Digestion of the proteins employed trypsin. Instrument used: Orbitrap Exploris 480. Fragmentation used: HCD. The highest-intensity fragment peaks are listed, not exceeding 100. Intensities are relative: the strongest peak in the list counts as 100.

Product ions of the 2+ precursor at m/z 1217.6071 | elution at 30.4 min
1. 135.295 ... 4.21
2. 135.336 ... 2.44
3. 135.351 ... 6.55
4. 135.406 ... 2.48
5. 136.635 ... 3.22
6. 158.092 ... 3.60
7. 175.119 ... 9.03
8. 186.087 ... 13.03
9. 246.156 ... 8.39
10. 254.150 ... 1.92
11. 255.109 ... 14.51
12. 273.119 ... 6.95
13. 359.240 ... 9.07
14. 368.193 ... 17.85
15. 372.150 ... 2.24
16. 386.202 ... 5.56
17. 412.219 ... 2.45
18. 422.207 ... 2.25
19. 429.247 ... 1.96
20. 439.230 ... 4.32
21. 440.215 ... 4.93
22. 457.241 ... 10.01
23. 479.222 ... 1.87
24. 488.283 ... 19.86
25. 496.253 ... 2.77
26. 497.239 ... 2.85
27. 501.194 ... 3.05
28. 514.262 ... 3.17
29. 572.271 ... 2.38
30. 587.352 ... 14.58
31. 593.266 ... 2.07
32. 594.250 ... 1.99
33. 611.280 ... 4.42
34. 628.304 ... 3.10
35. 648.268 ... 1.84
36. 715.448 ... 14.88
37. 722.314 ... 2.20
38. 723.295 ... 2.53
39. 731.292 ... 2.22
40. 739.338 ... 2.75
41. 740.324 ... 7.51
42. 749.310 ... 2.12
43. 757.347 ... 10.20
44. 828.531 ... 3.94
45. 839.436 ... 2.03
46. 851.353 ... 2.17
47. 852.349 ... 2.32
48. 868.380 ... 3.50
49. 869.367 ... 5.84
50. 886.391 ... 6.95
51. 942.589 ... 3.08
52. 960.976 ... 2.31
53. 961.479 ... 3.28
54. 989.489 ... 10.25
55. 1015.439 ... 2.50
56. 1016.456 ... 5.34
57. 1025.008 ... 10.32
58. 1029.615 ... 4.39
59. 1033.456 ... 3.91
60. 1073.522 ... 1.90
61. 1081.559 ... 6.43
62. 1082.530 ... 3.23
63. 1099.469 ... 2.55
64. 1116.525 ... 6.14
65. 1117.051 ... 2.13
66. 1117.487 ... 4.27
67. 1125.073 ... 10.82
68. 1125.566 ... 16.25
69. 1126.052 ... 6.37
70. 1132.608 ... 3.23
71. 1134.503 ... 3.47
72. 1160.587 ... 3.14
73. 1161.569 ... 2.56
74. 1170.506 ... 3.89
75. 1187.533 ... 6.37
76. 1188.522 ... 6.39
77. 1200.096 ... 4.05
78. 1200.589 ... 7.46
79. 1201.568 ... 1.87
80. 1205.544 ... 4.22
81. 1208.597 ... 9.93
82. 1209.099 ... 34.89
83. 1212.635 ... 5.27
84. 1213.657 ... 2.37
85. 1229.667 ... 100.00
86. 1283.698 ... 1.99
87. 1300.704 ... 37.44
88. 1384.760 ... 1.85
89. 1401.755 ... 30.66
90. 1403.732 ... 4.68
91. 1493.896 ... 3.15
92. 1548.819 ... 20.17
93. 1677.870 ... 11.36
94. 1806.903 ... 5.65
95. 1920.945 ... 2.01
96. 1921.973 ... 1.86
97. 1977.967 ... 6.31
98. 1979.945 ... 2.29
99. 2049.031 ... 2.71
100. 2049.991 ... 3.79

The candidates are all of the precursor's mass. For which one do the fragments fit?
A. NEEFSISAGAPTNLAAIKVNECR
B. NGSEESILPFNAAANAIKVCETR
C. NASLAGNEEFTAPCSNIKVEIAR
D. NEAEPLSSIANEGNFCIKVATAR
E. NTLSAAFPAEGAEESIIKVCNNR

NASLAGNEEFTAPCSNIKVEIAR, listed as C. Matched fragment ions of the b and y series: 2 for A, 2 for B, 35 for C, 3 for D and 3 for E.

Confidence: confident
Matched peaks: {"y1": 175.119, "y2": 246.156, "y3": 359.240, "y4": 488.283, "y5": 587.352, "y6": 715.448, "y7": 828.531, "y9": 1029.615, "y10": 1132.608, "y11": 1229.667, "y12": 1300.704, "y13": 1401.755, "y14": 1548.819, "y15": 1677.870, "y15(2+)": 839.436, "y16": 1806.903, "y17": 1920.945, "y17(2+)": 960.976, "y18": 1977.967, "y18(2+)": 989.489, "y19(2+)": 1025.008, "y20(2+)": 1081.559, "y21(2+)": 1125.073, "y22(2+)": 1160.587, "b2": 186.087, "b3": 273.119, "b4": 386.202, "b5": 457.241, "b6": 514.262, "b7": 628.304, "b8": 757.347, "b9": 886.391, "b10": 1033.456, "b11": 1134.503, "b12": 1205.544, "y11-NH3": 1212.635, "b3-H2O": 255.109, "b4-H2O": 368.193, "b5-H2O": 439.230, "b5-NH3": 440.215, "b6-H2O": 496.253, "b6-NH3": 497.239, "b7-NH3": 611.280, "b8-H2O": 739.338, "b8-NH3": 740.324, "b9-H2O": 868.380, "b9-NH3": 869.367, "b10-H2O": 1015.439, "b11-NH3": 1117.487, "b12-H2O": 1187.533, "b12-NH3": 1188.522, "a2": 158.092, "a5": 429.247, "p-H2O(2+)": 1208.597, "p-NH3(2+)": 1209.099, "internal-AGNE": 372.150, "y17(2+)+i": 961.479, "y21(2+)+i": 1125.566}